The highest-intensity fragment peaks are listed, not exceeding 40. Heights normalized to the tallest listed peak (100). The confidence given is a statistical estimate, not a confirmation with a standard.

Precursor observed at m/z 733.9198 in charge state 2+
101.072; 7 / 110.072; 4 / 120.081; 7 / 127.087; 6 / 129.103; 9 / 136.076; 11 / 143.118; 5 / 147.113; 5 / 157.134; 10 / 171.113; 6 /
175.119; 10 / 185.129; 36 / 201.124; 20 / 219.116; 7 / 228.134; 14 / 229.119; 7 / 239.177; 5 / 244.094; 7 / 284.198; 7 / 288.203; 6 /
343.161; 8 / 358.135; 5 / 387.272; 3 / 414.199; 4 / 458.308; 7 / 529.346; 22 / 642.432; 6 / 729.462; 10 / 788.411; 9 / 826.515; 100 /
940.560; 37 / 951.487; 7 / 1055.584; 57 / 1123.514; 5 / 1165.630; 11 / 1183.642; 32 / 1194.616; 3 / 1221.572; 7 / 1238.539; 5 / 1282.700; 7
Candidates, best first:
1. IAVQDNPSIAAVIR, probability 0.99
Mods: none
Molecular formula: C64H111N19O20
Error: -0.2 ppm
Explained intensity: 81%
Organism: Enterobacter cloacae
Ion assignments: 175.119 y1, 288.203 y2, 387.272 y3, 458.308 y4, 529.346 y5, 642.432 y6, 729.462 y7, 826.515 y8, 940.560 y9, 1055.584 y10, 1183.642 y11, 185.129 b2, 284.198 b3, 1165.630 y11-H2O, 157.134 a2, 143.118 internal AV-CO, 171.113 internal AV, 201.124 internal SI, 228.134 internal VQ, 244.094 internal QD, 343.161 internal VQD, 358.135 internal QDN, 414.199 internal AVQD, 101.072 Q immonium

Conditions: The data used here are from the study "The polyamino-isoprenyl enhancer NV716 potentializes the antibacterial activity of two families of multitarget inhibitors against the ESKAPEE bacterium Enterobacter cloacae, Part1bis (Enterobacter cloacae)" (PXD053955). The specimen is from Enterobacter cloacae. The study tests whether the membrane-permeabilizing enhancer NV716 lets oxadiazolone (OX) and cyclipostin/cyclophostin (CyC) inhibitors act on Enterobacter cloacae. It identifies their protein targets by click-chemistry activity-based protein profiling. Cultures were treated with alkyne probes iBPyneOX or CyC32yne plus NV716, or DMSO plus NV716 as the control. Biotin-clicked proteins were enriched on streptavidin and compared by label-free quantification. Sample details: strain: ATCC 23355; material: cell lysate; extract: streptavidin enrichment of click-labelled proteins. The protease used was trypsin. For these measurements the instrument was Q Exactive Plus. Fragment m/z values are singly charged equivalents where a charge could be assigned, and as recorded otherwise.